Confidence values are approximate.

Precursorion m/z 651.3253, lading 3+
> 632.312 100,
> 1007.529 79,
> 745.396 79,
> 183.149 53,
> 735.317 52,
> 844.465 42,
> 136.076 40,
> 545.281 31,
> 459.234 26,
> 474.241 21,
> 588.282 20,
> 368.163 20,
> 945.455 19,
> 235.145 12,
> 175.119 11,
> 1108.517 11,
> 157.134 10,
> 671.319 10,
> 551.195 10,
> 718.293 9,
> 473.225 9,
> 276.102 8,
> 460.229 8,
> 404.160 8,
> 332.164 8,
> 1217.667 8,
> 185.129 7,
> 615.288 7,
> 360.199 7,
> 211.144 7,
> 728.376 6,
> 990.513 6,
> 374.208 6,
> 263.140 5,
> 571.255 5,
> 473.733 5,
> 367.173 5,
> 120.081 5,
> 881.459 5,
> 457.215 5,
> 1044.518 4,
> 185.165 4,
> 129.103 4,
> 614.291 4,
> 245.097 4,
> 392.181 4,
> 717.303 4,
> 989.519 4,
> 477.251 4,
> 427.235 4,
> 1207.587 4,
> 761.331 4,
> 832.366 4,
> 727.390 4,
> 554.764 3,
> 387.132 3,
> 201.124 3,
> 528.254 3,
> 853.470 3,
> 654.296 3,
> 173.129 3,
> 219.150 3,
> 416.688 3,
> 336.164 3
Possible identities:
1. ALM(ox)QQM(ox)PIYVLSANGQR, probability 90%
Chemical formula: C83H138N24O26S2
Explained intensity: 85%
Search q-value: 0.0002
Precursor neutral mass: 1950.954 Da
Residues the ladder does not order: A1-L2, G15-Q16
Peak identities:
> 632.312 100 "y6",
> 1007.529 79 "y9",
> 745.396 79 "y7",
> 183.149 53 "internal PI-CO",
> 735.317 52 "b6",
> 844.465 42 "y8",
> 136.076 40 "Imm-Y",
> 545.281 31 "y5",
> 459.234 26 "unassigned",
> 474.241 21 "y4",
> 588.282 20 "b5",
> 368.163 20 "unassigned",
> 945.455 19 "b8",
> 235.145 12 "internal YV-CO",
> 175.119 11 "y1",
> 1108.517 11 "b9",
> 157.134 10 "a2",
> 671.319 10 "b6-CH4SO",
> 551.195 10 "internal M(ox)QQM(ox)",
> 718.293 9 "b6-NH3",
> 473.225 9 "unassigned",
> 276.102 8 "internal M(ox)Q",
> 460.229 8 "unassigned",
> 404.160 8 "internal M(ox)QQ",
> 332.164 8 "b3",
> 1217.667 8 "y11",
> 185.129 7 "b2",
> 615.288 7 "y6-NH3",
> 360.199 7 "y3",
> 211.144 7 "internal PI",
> 728.376 6 "y7-NH3",
> 990.513 6 "unassigned",
> 374.208 6 "internal PIY",
> 263.140 5 "internal YV",
> 571.255 5 "b5-NH3",
> 473.733 5 "unassigned",
> 367.173 5 "unassigned",
> 120.081 5 "unassigned",
> 881.459 5 "b8-CH4SO",
> 457.215 5 "y4-NH3",
> 1044.518 4 "b9-CH4SO",
> 185.165 4 "unassigned",
> 129.103 4 "unassigned",
> 614.291 4 "unassigned",
> 245.097 4 "internal M(ox)P",
> 392.181 4 "unassigned",
> 717.303 4 "b6-H2O",
> 989.519 4 "y9-H2O",
> 477.251 4 "unassigned",
> 427.235 4 "unassigned",
> 1207.587 4 "b10",
> 761.331 4 "unassigned",
> 832.366 4 "b7",
> 727.390 4 "y7-H2O",
> 554.764 3 "unassigned",
> 387.132 3 "unassigned",
> 201.124 3 "internal LS",
> 528.254 3 "y5-NH3",
> 853.470 3 "unassigned",
> 654.296 3 "unassigned",
> 173.129 3 "internal LS-CO",
> 219.150 3 "unassigned",
> 416.688 3 "unassigned",
> 336.164 3 "unassigned"

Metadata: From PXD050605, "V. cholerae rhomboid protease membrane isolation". Taxonomy: Vibrio cholerae O1 biovar El Tor str. N16961. Membrane fractions of Vibrio cholerae wild type, a glpG deletion mutant and an rssP insertion mutant were compared by label-free proteomics. The aim was to find proteins that need the rhomboid proteases GlpG or RssP for membrane localization. The sample: strain: N16961; material: membrane fraction; fraction: gel band 10. enzyme=trypsin. The experiment used Orbitrap Fusion Lumos as its mass spectrometer.